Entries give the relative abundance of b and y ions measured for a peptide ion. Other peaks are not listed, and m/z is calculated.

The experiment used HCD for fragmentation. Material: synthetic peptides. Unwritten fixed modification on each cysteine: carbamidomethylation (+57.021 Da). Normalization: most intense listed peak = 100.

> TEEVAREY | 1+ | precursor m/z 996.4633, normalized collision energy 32
• 231.10:43 b2
• 360.14:100 b3
• 459.21:40 b4
• 467.22:15 y3
• 530.25:10 b5
• 538.26:16 y4
• 637.33:67 y5
• 686.35:56 b6
• 766.37:86 y6
• 815.39:39 b7

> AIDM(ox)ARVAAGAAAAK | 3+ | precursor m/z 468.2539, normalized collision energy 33
• 147.11:27 y1
• 185.13:19 b2
• 216.13:1 y5^2
• 218.15:28 y2
• 280.16:1 y7^2
• 289.19:14 y3
• 300.16:4 b3
• 337.67:3 b6^2
• 360.22:7 y4
• 387.20:2 b7^2
• 422.72:1 b8^2
• 431.26:2 y5
• 443.27:2 y10^2
• 458.24:1 b9^2
• 478.79:10 y11^2
• 486.75:2 b10^2
• 488.28:9 y6
• 522.27:1 b11^2
• 552.30:16 y12^2
• 557.79:1 b12^2
• 559.32:9 y7
• 593.31:1 b13^2
• 609.82:100 y13^2
• 630.36:4 y8
• 666.36:8 y14^2
• 674.33:2 b6
• 729.43:2 y9
• 773.40:1 b7
• 844.43:1 b8
• 972.49:1 b10
• 1043.53:1 b11
• 1114.57:1 b12
• 1185.60:1 b13

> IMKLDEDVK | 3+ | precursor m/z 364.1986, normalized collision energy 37
• 147.11:98 y1
• 245.13:1 b2
• 246.18:100 y2
• 361.21:17 y3
• 373.23:13 b3
• 423.73:1 y7^2
• 489.25:1 y8^2
• 490.25:17 y4
• 605.28:20 y5
• 718.36:26 y6
• 846.46:6 y7